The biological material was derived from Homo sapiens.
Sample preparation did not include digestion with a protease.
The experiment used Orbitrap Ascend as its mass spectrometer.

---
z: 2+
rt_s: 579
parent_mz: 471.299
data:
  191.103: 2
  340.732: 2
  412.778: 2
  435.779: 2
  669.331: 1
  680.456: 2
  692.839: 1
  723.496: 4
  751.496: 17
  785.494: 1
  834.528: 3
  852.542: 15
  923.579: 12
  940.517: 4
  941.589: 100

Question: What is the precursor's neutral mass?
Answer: By the relation M = (m/z − 1.00728) × 2, M is 940.583 Da.

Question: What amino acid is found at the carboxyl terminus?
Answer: Alanine, symbol A.

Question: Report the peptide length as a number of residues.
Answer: It contains 9 residues.

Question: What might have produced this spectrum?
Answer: RPKKGLATA - 99%

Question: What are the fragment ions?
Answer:
191.10 → y2
340.73 → b6 2+
680.46 → b6
723.50 → a7
751.50 → b7
785.49 → y8
834.53 → b8-H2O
852.54 → b8
941.59 → p

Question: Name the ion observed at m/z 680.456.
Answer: The ion at m/z 680.456 is b6, corresponding to the first 6 residues (RPKKGL), charge 1+.

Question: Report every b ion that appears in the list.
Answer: b6, b7 and b8.